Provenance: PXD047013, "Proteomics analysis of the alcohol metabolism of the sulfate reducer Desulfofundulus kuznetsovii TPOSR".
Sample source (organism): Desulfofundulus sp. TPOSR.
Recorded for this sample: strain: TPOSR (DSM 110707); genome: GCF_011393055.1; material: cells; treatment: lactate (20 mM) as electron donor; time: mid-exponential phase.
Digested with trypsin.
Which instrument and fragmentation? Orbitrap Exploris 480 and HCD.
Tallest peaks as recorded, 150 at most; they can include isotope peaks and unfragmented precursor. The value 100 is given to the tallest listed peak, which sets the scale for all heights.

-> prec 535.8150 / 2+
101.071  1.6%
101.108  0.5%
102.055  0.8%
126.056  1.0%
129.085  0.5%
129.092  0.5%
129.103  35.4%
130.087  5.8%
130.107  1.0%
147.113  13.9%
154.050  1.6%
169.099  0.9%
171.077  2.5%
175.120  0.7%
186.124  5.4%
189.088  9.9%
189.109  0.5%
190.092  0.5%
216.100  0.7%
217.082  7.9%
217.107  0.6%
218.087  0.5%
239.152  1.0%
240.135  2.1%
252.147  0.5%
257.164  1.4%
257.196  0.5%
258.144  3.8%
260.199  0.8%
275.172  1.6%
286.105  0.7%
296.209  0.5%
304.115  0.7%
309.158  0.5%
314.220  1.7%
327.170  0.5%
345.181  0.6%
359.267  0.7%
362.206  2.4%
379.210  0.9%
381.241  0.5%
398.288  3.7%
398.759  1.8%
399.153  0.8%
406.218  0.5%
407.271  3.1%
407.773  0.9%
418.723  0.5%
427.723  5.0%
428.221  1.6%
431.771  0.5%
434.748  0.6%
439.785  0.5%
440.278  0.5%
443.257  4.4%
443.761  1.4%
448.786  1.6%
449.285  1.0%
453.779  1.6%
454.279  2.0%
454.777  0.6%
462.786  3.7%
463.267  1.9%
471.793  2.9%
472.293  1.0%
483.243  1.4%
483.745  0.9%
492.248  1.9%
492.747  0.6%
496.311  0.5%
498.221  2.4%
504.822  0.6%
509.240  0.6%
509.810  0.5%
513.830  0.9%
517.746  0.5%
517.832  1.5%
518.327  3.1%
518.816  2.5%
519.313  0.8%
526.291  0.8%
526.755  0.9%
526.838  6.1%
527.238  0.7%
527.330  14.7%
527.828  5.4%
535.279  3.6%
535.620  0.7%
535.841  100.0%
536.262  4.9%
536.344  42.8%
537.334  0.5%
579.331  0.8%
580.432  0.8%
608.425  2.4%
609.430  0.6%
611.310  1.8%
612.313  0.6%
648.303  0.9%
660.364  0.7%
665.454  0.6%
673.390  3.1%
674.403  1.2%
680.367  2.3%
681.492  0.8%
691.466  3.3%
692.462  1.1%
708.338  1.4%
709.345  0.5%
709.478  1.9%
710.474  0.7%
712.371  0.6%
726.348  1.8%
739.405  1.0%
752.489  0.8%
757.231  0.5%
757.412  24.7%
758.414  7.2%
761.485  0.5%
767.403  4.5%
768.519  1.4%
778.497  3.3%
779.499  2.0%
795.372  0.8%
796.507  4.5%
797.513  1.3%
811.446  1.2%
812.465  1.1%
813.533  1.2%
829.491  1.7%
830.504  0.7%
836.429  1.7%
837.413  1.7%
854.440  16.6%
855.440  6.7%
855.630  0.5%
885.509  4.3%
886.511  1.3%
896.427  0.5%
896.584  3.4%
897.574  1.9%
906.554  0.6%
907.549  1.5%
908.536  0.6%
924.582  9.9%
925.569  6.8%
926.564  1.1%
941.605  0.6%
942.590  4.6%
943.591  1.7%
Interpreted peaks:
129.103 y1-H2O
757.412 y7
147.113 y1
758.414 y7 iso1
130.087 y1-NH3
186.124 b2
443.257 y8²⁺
885.509 y8
498.221 internal PGEDV
611.310 internal PGEDVI
314.220 b3
443.761 y8²⁺ iso1
886.511 y8 iso1
811.446 b8
739.405 y7-H2O
130.107 y1-H2O iso1
379.210 y7²⁺
169.099 b2-NH3
260.199 y2
399.153 internal PGED
102.055 imm E
579.331 b6-H2O
660.364 y6
359.267 y3
612.313 internal PGEDVI iso1
434.748 y8-NH3²⁺
712.371 b7
406.218 b8²⁺
101.108 imm K
296.209 b3-H2O
Possible peptides: {"GKKPGEDVIK": "almost certain"}
Modifications: none; Molecular formula: C47H83N13O15; Theoretical neutral mass: 1069.6132 Da; Precursor error: +2.1 ppm; Explained intensity: 24%; Observed mass: 1069.615 Da
Probable co-eluting peptide: KLRPLTSQK, 2+, precursor 535.84. Ions: y2 275.172, y3 362.206, b3 398.288, b5 608.425, y6 673.390, b6 709.478, b7 796.507, y7 829.491